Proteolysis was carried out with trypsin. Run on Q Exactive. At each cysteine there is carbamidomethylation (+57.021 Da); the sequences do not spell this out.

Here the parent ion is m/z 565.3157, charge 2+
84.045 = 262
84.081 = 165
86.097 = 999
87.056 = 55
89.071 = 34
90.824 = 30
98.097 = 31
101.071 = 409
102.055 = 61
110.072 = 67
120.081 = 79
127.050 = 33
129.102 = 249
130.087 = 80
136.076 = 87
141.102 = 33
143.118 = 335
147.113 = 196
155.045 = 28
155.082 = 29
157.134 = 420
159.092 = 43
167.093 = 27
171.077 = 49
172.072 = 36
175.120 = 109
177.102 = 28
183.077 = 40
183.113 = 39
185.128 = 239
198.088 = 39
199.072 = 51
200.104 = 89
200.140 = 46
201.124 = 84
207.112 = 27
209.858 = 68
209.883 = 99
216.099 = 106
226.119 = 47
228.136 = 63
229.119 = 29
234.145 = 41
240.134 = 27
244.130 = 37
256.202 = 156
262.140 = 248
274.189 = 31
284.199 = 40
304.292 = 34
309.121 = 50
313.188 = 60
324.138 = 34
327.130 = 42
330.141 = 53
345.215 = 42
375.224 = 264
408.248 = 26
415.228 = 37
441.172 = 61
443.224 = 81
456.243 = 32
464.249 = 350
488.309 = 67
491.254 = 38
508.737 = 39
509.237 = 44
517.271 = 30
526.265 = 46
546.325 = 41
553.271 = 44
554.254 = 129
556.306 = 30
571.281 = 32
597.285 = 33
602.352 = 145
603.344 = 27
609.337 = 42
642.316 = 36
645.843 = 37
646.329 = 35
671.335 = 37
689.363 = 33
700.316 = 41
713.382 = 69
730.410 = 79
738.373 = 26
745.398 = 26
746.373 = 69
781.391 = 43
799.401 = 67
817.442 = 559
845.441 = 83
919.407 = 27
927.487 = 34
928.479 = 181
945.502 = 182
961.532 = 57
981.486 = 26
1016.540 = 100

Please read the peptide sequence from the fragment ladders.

At charge 2+, a precursor m/z of 565.3157 gives a neutral mass of 1128.617 Da.

y series, C-terminal residue first, counted from water plus a proton (19.018):
y1 147.113: +128.095 = K
y2 262.140: +115.027 = D
y3 375.224: +113.084 = L/I
y4 488.309: +113.085 = L/I
y5 602.352: +114.043 = N
y6 730.410: +128.058 = Q
y7 817.442: +87.032 = S
y8 945.502: +128.060 = Q
y9 1016.540: +71.038 = A
What remains between the final y ion and the whole peptide (MH+)? 113.08 = L/I

In the b series, reading runs from the N-terminus and begins at a proton (1.007):
b2 185.128: +184.121 = a gap, perhaps A + L/I
b3 313.188: +128.060 = Q
b(n) 642.316: +329.128 = a gap (residues unknown)

Result: LAQSQNILDK, 1128.614 Da (calculated). The masses do not tell L from I, so that choice is not read from the ladders.

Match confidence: firm
Marked peaks: 86.097: Imm-L/I; 817.442: y7; 157.134: a2; 101.071: Imm-Q; 464.249: y8-H2O^2; 375.224: y3; 84.045: Imm-Q-NH3; 129.102: y1-H2O; 262.140: y2; 185.128: b2; 147.113: y1; 945.502: y8; 928.479: y8-NH3; 84.081: Imm-K-NH3; 602.352: y5; 216.099: int QS; 1016.540: y9; 200.104: int AQ; 201.124: int LD-CO; 443.224: int SQNI; 130.087: y1-NH3; 730.410: y6; 713.382: y6-NH3; 488.309: y4; 228.136: int NI; 313.188: b3; 87.056: Imm-N; 330.141: int SQN; 200.140: int NI-CO; 198.088: int QS-H2O; 244.130: y2-H2O; 642.316: b6; 927.487: y8-H2O; 456.243: int NILD; 556.306: precursor-H2O^2; 229.119: int LD; 738.373: b7-NH3